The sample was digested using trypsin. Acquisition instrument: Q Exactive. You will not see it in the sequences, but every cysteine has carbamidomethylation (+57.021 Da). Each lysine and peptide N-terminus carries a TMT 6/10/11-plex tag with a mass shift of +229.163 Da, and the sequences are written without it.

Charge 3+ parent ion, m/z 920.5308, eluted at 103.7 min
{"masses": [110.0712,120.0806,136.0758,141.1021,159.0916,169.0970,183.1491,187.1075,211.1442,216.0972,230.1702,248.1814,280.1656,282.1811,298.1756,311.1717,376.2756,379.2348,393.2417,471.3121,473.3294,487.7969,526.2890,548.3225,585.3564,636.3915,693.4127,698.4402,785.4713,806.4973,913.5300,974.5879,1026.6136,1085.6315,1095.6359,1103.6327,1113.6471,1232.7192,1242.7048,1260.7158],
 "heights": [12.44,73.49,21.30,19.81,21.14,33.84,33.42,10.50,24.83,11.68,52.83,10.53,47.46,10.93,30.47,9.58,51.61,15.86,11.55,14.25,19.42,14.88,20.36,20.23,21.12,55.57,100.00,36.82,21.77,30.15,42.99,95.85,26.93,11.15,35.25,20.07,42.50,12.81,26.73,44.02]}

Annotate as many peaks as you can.
376.28 y1, 636.39 y3, 693.41 y4, 806.50 y5, 974.59 y7, 487.80 y7(2+), 1103.63 y8, 471.31 b2, 585.36 b4, 698.44 b5, 785.47 b6, 913.53 b7, 1026.61 b8, 1113.65 b9, 1260.72 b10, 1095.64 b9-H2O, 1242.70 b10-H2O, 1232.72 a10, 141.10 int. PA-CO, 169.10 int. PA, 183.15 int. PL-CO, 187.11 int. SV, 211.14 int. PL, 216.10 int. SQ, 280.17 int. PLS-H2O, 282.18 int. PAL, 298.18 int. PLS, 526.29 int. PLSVE, 120.08 imm. F, 136.08 imm. Y, 230.17 whole tag

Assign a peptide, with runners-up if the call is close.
{"LQGGLSQLSFPLSVEPALGPYK": "99%"}

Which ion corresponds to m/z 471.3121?
m/z 471.3121 = b2; the first 2 residues (LQ), charge 1+.